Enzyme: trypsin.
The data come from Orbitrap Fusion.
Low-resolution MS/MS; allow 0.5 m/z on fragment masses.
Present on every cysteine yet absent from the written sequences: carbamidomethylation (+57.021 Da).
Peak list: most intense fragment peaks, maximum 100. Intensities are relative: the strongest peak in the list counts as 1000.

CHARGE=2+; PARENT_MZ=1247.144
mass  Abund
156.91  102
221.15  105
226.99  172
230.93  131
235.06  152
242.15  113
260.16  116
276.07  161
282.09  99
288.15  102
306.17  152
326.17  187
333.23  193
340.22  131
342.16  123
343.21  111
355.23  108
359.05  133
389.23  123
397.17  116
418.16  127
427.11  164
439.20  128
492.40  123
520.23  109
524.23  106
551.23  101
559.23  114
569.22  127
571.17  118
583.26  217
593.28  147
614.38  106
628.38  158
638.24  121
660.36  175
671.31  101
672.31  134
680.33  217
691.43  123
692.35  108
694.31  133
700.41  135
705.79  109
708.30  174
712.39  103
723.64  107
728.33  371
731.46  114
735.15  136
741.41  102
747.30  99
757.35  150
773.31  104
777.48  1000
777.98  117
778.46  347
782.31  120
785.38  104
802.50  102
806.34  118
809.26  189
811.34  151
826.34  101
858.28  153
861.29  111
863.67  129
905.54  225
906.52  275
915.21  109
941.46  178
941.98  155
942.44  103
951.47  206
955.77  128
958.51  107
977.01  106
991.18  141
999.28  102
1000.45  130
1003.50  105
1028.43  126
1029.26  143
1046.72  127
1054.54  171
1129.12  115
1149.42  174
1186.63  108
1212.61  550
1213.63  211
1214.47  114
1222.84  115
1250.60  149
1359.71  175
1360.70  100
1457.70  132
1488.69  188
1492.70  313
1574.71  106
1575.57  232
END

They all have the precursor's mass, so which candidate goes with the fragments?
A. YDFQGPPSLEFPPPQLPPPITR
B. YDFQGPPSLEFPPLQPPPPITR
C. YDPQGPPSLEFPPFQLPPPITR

Choice B, YDFQGPPSLEFPPLQPPPPITR. Matched b and y fragment ions: 9 for A, 11 for B and 7 for C.

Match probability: 99%
Identified fragments: 276.07 (y2); 389.23 (y3); 583.26 (y5); 680.33 (y6); 708.30 (b6); 777.48 (y7); 905.54 (y8); 941.98 (y17(2+)); 1212.61 (y11); 1213.63 (y11 M+1); 1359.71 (y12); 1360.70 (y12 M+1); 1457.70 (b13-H2O); 1488.69 (y13)